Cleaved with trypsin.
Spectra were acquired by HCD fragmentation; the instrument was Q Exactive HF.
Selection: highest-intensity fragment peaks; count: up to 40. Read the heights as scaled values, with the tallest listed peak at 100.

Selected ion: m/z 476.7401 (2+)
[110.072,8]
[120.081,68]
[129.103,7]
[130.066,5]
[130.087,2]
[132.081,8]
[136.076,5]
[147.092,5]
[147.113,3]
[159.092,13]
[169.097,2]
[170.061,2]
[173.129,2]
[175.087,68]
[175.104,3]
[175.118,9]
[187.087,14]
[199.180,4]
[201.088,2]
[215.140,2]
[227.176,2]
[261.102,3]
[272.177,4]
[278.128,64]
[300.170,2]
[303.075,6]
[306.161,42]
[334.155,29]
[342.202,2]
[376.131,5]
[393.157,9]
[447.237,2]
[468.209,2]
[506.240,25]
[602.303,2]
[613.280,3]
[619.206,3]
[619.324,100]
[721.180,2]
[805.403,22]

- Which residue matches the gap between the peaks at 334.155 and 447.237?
  Spacing 113.082 -> leucine or isoleucine (L/I), residue mass 113.084.

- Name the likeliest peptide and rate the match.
  FWLIDCR
P(correct): 0.99
Alternative assignments: none found

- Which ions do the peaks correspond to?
  F immonium: 120.081
W immonium: 159.092
y(1): 175.118
int(LI-28): 199.180
int(LI): 227.176
y(2)-17: 261.102
int(WL-28): 272.177
y(2): 278.128
int(WL): 300.170
a(2): 306.161
b(2): 334.155
int(LID): 342.202
y(3)-17: 376.131
y(3): 393.157
b(3): 447.237
y(4): 506.240
y(5)-17: 602.303
y(5): 619.324
y(6): 805.403

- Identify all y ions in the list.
  y1, y2, y3, y4, y5 and y6.

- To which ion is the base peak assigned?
  The m/z 619.324 peak is y(5), meaning the last 5 residues (LIDCR), charge 1+.